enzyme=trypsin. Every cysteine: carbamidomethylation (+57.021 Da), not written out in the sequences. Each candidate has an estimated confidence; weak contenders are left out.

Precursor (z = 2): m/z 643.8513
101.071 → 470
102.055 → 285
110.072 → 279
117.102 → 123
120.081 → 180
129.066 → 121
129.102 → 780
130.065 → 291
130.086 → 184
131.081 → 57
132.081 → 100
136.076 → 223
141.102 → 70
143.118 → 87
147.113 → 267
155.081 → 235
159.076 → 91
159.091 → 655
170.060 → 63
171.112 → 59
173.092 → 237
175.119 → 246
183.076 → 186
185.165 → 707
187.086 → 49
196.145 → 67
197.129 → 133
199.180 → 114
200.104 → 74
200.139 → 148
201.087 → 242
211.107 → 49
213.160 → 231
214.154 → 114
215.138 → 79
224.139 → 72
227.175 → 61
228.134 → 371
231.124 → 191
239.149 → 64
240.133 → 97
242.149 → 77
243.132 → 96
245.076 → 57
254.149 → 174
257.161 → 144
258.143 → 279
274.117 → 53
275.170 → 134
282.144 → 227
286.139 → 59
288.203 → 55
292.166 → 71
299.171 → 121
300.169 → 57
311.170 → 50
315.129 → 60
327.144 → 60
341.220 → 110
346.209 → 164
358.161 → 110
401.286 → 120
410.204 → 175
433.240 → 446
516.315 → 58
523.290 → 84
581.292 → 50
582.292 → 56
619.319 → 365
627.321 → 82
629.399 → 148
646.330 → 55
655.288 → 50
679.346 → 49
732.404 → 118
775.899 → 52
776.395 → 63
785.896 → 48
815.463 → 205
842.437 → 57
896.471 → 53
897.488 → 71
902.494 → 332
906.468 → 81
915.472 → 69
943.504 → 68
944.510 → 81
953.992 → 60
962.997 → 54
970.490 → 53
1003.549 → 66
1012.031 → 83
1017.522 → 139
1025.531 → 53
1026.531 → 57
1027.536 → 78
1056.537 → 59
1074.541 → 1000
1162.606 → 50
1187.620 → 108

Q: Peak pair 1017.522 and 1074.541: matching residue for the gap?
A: Measured gap 57.019 versus residue mass 57.021: a match to glycine (G).

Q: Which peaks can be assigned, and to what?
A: y1 175.119; y2 288.203; y3 401.286; y4 516.315; y5 629.399; y7 815.463; y8 902.494; y9 1017.522; y10 1074.541; y11 1187.620; b2 213.160; y10-H2O 1056.537; a2 185.165; int(LGD) 286.139; int(ELD) 358.161; E immonium 102.055

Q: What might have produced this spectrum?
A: VLGDSGELDILR
Probability: 99%
Likely also present: EAVQLLEDYKHGTLRPGVTNEQLWSAQK/5 at m/z 642.94, with y1 147.113; b2 201.087; y2 275.170; y3 346.209; y4 433.240; y5 619.319; y6 732.404